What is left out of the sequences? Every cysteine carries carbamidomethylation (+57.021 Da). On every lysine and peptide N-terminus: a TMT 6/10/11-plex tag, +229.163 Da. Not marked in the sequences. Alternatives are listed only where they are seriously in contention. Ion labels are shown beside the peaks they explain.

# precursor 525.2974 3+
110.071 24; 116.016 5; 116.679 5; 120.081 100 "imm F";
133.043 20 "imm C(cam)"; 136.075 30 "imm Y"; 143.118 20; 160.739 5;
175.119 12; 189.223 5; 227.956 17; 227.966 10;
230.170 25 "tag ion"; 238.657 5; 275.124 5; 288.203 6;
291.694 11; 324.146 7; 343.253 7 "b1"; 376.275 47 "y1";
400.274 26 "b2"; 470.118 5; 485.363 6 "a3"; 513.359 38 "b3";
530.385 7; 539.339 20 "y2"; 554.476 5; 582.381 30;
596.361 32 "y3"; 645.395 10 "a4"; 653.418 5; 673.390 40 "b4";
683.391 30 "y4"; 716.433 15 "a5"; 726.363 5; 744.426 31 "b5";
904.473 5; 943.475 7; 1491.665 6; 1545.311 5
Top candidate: IGLCAFSGYK (prob. 0.99)
Mods: only the fixed ones
Mass error: -2.3 ppm
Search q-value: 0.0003
Source protein: Large ribosomal subunit protein eL24 (RpL24, Q9VJY6)
Observed mass: 1572.870 Da
Order not shown by the fragments: none

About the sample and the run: The sample is from Drosophila melanogaster. Conditions of this sample: material: embryos; time: 18-24 h after egg laying; extract: anti-HA immunoprecipitation; mixed conditions: BRWD3-HA IP and Oregon-R control IP, 3 replicates each. The protein sample was treated with trypsin for digestion. MS/MS on Orbitrap Fusion, fragmentation by HCD.